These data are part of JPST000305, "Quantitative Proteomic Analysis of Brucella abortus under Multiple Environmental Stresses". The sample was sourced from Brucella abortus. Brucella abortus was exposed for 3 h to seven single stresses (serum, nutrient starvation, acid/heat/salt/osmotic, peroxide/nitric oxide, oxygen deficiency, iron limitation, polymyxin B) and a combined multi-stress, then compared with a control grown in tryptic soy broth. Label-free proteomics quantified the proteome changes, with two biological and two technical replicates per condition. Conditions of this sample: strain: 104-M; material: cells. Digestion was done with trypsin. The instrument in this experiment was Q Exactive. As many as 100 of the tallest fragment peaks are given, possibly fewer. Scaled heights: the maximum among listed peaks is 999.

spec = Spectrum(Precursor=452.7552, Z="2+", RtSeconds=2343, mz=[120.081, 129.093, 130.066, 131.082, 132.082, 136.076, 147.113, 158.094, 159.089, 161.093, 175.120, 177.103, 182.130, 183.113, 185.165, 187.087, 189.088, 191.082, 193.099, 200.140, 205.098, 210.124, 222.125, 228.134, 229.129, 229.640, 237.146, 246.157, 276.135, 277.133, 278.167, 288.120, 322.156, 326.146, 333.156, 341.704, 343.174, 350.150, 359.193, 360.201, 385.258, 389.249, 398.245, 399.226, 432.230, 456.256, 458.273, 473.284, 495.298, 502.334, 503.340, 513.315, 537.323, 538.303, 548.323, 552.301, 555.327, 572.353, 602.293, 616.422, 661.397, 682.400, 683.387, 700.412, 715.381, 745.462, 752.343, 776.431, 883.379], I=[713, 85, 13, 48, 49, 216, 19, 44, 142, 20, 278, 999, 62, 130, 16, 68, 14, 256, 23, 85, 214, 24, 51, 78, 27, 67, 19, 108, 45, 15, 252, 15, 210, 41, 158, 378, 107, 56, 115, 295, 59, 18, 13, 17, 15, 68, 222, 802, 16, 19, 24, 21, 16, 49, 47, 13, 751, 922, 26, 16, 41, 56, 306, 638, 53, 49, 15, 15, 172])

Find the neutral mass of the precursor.
903.496 Da, the result of (m/z minus 1.00728) times 2.

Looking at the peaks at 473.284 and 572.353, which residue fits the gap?
Subtraction gives 99.069, which matches the residue mass of valine (V) (99.068).

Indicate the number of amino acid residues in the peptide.
The peptide is 8 residues long.

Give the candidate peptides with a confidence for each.
GFQVLNAR
ID confidence: 99%

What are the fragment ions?
177.103 = a2; 572.353 = y5; 473.284 = y4; 555.327 = y5-NH3; 120.081 = immonium F; 700.412 = y6; 683.387 = y6-NH3; 360.201 = y3; 175.120 = y1; 278.167 = y5-NH3^2; 205.098 = b2; 333.156 = b3; 246.157 = y2; 343.174 = y3-NH3; 200.140 = internal QV-CO; 228.134 = internal QV; 456.256 = y4-NH3; 187.087 = b2-H2O; 276.135 = internal FQ; 158.094 = y1-NH3; 229.129 = y2-NH3; 237.146 = y4^2; 432.230 = b4

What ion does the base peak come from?
The ion at m/z 177.103 is a2, corresponding to the first 2 residues (GF), charge 1+, minus CO.